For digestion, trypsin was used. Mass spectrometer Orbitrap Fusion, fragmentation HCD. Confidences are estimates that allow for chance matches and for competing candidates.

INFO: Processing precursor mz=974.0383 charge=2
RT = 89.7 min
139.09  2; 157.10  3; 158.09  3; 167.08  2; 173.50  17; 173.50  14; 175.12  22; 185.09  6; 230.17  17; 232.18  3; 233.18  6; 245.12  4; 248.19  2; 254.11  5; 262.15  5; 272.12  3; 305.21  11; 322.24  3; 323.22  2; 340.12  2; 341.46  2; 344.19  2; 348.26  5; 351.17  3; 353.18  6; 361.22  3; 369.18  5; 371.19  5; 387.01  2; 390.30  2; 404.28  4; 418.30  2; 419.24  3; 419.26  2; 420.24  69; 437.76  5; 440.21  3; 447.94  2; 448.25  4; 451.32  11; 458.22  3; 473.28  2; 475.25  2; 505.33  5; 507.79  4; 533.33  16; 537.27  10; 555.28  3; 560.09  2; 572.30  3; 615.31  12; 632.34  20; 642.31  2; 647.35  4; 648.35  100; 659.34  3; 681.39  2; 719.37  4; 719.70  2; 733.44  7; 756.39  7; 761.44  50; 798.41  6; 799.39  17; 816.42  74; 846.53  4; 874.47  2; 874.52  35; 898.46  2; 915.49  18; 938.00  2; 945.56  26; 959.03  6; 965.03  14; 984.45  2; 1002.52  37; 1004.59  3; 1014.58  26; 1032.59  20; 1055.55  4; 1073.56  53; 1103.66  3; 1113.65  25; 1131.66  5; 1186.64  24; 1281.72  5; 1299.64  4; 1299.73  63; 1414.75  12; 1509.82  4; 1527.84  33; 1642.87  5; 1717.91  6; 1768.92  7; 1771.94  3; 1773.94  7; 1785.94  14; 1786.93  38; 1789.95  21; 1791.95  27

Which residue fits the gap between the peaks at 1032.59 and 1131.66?
The interval measures 99.07 and matches valine (V), residue mass 99.07.

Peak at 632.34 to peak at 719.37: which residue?
With a residue mass of 87.03, serine (S) matches the gap of 87.03.

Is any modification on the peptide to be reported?
Yes: a TMTpro tag on the N-terminus.

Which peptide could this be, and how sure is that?
[TMTpro]-DLDLLASVPSPSSVSR (prob. 99%)

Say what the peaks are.
mz,ion
175.12,y1+
262.15,y2+
361.22,y3+
448.25,y4+
632.34,y6+
719.37,y7+
816.42,y8+
915.49,y9+
1002.52,y10+
1073.56,y11+
1186.64,y12+
1299.73,y13+
1414.75,y14+
1527.84,y15+
420.24,b1+
533.33,b2+
648.35,b3+
761.44,b4+
874.52,b5+
945.56,b6+
1032.59,b7+
1131.66,b8+
158.09,y1-NH3+
245.12,y2-NH3+
344.19,y3-NH3+
615.31,y6-NH3+
798.41,y8-H2O+
799.39,y8-NH3+
898.46,y9-NH3+
1055.55,y11-H2O+
1281.72,y13-H2O+
1509.82,y15-H2O+
1014.58,b7-H2O+
1113.65,b8-H2O+
505.33,a2+
733.44,a4+
846.53,a5+
1004.59,a7+
1103.66,a8+
965.03,parent-H2O++
157.10,int PS-CO
167.08,int PS-H2O
185.09,int PS
254.11,int SPS-H2O
272.12,int SPS
369.18,int PSPS
371.19,int SVPS
458.22,int PSSVS
555.28,int PSPSSV
305.21,tag ion

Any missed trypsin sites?
No, none.

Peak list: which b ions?
b1, b2, b3, b4, b5, b6, b7 and b8.

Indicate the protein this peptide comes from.
Small ArfGAP2 (Smap2, A0A8J8XM71), residues 221 to 236.